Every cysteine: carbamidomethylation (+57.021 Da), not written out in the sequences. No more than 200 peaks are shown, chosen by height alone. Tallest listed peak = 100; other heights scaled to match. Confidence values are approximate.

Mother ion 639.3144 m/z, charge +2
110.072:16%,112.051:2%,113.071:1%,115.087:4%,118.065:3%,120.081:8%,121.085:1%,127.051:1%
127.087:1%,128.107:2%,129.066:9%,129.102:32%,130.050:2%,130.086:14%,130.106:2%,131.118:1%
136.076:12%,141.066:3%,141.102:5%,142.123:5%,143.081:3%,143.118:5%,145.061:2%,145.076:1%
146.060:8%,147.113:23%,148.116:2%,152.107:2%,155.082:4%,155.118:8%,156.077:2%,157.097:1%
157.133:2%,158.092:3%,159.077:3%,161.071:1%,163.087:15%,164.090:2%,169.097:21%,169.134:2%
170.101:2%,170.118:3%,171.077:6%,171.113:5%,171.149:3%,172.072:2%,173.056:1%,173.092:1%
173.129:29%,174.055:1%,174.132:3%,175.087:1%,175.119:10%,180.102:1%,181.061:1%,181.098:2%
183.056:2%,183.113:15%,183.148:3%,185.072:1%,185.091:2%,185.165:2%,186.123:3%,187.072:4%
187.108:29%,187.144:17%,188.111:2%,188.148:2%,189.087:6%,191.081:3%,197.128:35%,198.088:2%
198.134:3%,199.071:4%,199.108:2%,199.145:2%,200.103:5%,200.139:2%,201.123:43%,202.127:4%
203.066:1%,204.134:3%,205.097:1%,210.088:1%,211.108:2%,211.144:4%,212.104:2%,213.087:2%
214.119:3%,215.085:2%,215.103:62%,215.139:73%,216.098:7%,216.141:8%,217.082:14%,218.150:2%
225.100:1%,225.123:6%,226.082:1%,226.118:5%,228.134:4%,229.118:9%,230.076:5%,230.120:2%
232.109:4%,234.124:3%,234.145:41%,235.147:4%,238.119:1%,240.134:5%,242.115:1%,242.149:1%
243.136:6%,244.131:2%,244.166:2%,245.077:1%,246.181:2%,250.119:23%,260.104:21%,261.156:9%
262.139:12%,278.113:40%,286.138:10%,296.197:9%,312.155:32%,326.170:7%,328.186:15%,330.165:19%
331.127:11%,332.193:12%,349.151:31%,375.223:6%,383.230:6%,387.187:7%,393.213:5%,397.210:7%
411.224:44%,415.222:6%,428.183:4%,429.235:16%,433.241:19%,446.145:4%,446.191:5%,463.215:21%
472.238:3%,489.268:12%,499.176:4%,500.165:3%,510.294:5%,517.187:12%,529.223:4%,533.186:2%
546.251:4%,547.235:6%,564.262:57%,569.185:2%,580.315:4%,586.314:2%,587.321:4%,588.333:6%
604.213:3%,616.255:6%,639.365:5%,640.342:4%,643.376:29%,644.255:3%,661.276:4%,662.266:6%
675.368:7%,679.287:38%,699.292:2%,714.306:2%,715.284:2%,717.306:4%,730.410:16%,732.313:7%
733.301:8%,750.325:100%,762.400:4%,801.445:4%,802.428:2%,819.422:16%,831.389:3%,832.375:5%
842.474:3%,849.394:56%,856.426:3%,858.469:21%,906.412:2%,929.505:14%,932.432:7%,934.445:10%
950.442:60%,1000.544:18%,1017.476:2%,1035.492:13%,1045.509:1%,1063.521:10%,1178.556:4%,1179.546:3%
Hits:
#1 VDITVADTNDSK (firm)
Molecular formula: C52H88N14O23
Calculated monoisotopic mass: 1276.6147 Da
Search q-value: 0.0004
Annotation: y7 = 750.325 | internal-IT = 215.139 | b2 = 215.103 | y9 = 950.442 | y5 = 564.262 | y8 = 849.394 | b4-H2O = 411.224 | internal-TV = 201.123 | y2 = 234.145 | y6 = 679.287 | internal-IT-H2O = 197.128 | internal-DIT-H2O = 312.155 | y1-H2O = 129.102 | a2 = 187.108 | internal-TV-CO = 173.129 | y1 = 147.113 | y4 = 463.215 | internal-DIT = 330.165 | internal-IT-CO = 187.144 | b4 = 429.235 | internal-TV-H2O = 183.113 | b3 = 328.186 | y1-NH3 = 130.086 | internal-DT = 217.082 | internal-DTN = 331.127 | y10 = 1063.521 | internal-VAD = 286.138 | internal-DI = 229.118 | internal-IT M+1 = 216.141 | y7-NH3 = 733.301 | y7-H2O = 732.313 | y9-H2O = 932.432 | internal-TVAD = 387.187 | internal-TN = 216.098 | internal-DT-CO = 189.087 | y6-NH3 = 662.266 | y5-NH3 = 547.235 | y4-NH3 = 446.191 | internal-VA-CO = 143.118 | b5-H2O = 510.294 | internal-VA = 171.113 | internal-ND = 230.076 | y8-NH3 = 832.375 | y2 M+1 = 235.147 | y5-H2O = 546.251 | y11 = 1178.556 | y6-H2O = 661.276 | internal-DT-H2O = 199.071 | internal-AD = 187.072 | internal-TV M+1 = 202.127 | y8-H2O = 831.389 | internal-IT-H2O M+1 = 198.134 | internal-AD-CO = 159.077 | internal-TV-CO M+1 = 174.132 | y1-H2O M+1 = 130.106 | a2 M+1 = 188.111 | internal-TN-H2O = 198.088 | internal-IT-CO M+1 = 188.148 | internal-DI M+1 = 230.120 | y1 M+1 = 148.116 | y10-H2O = 1045.509 | internal-DS = 203.066

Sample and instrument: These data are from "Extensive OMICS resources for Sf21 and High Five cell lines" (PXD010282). Species listed for the study: Spodoptera frugiperda and Trichoplusia ni. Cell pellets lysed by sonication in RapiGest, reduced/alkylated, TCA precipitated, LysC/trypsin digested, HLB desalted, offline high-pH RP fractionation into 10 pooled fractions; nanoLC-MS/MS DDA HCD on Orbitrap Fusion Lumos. Sample details: strain: Sf21; material: cells; extract: tryptic peptides, high pH reversed-phase prefractionated; method: MaxQuant Andromeda peak list, HCD FTMS. Cleavage enzyme: trypsin. Note that fragments of known charge are reported as if singly charged.